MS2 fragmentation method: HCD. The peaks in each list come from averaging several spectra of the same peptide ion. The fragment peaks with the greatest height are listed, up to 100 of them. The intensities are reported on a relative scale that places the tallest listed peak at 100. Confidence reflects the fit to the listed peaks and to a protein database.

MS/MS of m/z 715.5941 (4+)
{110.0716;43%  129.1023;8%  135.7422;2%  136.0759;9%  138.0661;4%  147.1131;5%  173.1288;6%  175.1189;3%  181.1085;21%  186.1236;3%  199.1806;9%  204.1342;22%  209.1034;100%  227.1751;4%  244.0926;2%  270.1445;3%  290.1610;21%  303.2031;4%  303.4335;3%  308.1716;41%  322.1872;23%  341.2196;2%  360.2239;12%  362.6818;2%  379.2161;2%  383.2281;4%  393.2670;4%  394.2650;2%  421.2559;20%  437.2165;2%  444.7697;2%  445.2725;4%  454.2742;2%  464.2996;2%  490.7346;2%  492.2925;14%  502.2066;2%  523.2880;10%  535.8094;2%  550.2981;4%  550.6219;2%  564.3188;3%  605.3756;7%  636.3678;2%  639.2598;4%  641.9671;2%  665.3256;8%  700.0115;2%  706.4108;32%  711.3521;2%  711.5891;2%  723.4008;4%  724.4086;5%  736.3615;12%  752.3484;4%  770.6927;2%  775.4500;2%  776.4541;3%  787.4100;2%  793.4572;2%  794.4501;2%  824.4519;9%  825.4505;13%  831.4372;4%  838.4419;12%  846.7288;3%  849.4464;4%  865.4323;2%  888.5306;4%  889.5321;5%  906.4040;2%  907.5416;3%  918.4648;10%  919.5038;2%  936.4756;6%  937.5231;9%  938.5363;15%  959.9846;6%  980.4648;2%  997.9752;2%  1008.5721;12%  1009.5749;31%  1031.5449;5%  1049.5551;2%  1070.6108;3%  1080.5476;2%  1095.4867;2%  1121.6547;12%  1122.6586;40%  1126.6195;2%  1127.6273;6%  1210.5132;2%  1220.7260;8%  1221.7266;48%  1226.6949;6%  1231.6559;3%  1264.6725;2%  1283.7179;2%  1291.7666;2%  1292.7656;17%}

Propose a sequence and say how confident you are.
* SGYGHHIIDDDGGKDDKLSLADIDFR, probability 0.99

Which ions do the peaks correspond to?
110.0716 immonium H; 136.0759 immonium Y; 175.1189 y1; 322.1872 y2; 437.2165 y3; 490.7346 b9++; 502.2066 b5; 550.2981 y4; 550.6219 y15+++; 639.2598 b6; 641.9671 b18+++; 665.3256 y5; 736.3615 y6; 752.3484 b7; 770.6927 b22+++; 831.4372 y7-H2O; 846.7288 b24+++; 849.4464 y7; 865.4323 b8; 918.4648 y8-H2O; 936.4756 y8; 980.4648 b9; 997.9752 y18++; 1031.5449 y9-H2O; 1049.5551 y9; 1095.4867 b10; 1210.5132 b11

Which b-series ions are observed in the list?
b5, b6, b7, b8, b9, b10, b11, b18, b22 and b24.